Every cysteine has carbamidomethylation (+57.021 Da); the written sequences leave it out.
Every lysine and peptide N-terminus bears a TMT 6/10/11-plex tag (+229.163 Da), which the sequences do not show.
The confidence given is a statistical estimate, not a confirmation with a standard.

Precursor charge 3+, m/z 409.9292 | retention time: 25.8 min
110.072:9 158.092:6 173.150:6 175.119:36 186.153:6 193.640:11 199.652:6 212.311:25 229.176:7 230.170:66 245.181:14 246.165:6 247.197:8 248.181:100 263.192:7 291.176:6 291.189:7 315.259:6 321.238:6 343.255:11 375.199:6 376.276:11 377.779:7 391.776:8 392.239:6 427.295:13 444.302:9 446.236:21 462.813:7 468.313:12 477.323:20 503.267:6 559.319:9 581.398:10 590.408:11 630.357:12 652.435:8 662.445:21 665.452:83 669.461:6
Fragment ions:
158.092: y1-NH3
175.119: y1
193.640: b1²⁺
230.170: whole tag
375.199: y3
391.776: b5²⁺
427.295: b6²⁺
446.236: y4
462.813: b7²⁺
468.313: b2-NH3
559.319: y5
581.398: b3-NH3
630.357: y6
652.435: b4-NH3
669.461: b4
Possible peptides:
#1 RVIAIAAER - 99%
Precursor mass error: -0.3 ppm
Matched intensity: 36%
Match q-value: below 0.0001
Observed mass: 1226.766 Da

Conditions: Sample: Synechococcus elongatus PCC 7942 = FACHB-805. Acetone precipitation, TFE-assisted reduction/alkylation, trypsin/LysC digestion, C18 StageTip cleanup, TMT labelling and pooling; nanoLC C18 125-min gradient on Q Exactive HF-X, top-15 HCD DDA. Conditions of this sample: strain: PCC 7942; method: TMT labelling, nanoLC-MS/MS Q Exactive HF-X, HCD DDA; mixed conditions: uninduced, 2 h induced, 4 h induced degron system (3 replicates each). The proteins were cleaved with trypsin.